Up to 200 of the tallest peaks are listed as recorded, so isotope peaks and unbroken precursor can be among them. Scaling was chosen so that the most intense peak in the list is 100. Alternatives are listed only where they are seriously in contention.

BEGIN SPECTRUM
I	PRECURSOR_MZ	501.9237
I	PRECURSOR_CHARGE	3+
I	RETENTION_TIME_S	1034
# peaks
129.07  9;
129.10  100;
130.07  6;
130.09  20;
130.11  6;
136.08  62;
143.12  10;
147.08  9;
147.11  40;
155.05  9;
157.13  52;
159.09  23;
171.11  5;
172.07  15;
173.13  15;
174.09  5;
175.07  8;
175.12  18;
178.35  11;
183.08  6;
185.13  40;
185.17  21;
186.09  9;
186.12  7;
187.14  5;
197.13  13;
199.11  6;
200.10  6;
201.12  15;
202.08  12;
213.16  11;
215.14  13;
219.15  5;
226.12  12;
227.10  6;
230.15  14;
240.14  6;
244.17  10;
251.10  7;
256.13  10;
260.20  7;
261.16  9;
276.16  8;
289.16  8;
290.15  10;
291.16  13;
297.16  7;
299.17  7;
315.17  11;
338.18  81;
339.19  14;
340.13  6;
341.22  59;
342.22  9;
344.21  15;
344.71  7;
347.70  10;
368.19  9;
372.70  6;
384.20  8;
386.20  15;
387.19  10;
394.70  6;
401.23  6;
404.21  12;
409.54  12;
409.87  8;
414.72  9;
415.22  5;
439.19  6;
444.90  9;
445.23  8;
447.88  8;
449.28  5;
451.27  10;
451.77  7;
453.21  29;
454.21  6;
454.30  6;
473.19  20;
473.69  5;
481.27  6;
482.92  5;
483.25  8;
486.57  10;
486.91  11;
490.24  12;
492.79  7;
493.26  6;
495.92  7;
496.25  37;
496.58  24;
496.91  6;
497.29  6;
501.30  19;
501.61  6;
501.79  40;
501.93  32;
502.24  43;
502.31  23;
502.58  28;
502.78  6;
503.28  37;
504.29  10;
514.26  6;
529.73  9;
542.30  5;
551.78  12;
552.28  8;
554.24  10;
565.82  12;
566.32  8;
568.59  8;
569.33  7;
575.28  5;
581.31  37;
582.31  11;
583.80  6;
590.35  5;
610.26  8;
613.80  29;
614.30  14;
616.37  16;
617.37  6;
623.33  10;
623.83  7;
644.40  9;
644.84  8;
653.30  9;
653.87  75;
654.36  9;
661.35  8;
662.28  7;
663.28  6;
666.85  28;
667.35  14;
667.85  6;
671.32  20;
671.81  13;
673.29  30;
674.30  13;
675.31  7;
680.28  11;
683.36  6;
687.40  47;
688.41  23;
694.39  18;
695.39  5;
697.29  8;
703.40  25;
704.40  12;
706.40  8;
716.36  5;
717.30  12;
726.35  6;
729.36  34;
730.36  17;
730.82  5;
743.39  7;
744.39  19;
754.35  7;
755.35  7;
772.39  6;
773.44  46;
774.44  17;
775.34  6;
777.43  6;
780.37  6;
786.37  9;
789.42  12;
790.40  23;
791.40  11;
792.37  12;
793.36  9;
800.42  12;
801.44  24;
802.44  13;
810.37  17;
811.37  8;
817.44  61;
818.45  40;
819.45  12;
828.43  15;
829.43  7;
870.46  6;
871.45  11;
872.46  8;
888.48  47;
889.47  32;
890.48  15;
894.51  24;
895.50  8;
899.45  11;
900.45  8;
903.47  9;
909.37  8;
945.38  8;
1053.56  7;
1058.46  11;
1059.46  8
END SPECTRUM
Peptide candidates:
1. GNSDHVSIIKDYR [99%]
PTMs: none
Molecular formula: C64H102N20O22
Monoisotopic mass: 1502.7478 Da
Precursor error: +1.0 ppm
Matched intensity: 22%
Neutral mass: 1502.749 Da
Order taken from the database: none
Peak labels: 136.08 (imm Y); 155.05 (b2-NH3); 172.07 (b2); 175.12 (y1); 291.16 (y4^2); 338.18 (y2); 339.19 (y2 isotope); 340.13 (int(SDH)); 347.70 (y5^2); 439.19 (int(SDHV)); 444.90 (y11^3); 445.23 (y11^3 isotope); 453.21 (y3); 454.21 (y3 isotope); 482.92 (y12^3); 483.25 (y12^3 isotope); 495.92 (prec-H2O^3); 496.25 (prec-NH3^3); 496.58 (prec-NH3^3 isotope); 496.91 (prec-NH3^3 2nd isotope); 497.29 (y8^2); 501.93 (prec^3); 565.82 (y9^2); 566.32 (y9^2 isotope); 575.28 (b11-NH3^2); 581.31 (y4); 582.31 (y4 isotope); 583.80 (b11^2); 610.26 (b6); 623.33 (y10^2); 623.83 (y10^2 isotope); 666.85 (y11^2); 667.35 (y11^2 isotope); 667.85 (y11^2 2nd isotope); 694.39 (y5); 697.29 (b7); 792.37 (b8-H2O); 810.37 (b8); 811.37 (b8 isotope); 894.51 (y7); 895.50 (y7 isotope)
Apparently also in the isolation window: LANSIVQEK (2+), giving 147.11 (y1); 185.13 (b2); 276.16 (y2); 299.17 (b3); 386.20 (b4); 404.21 (y3); 503.28 (y4); 616.37 (y5); 703.40 (y6); 817.44 (y7); 888.48 (y8)

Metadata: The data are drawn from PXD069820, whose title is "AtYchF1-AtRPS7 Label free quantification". The sample is from Arabidopsis thaliana. Sample details: material: whole seedlings; time: 11 days old. The enzyme used for digestion was trypsin. Acquired on Orbitrap Fusion Lumos with HCD.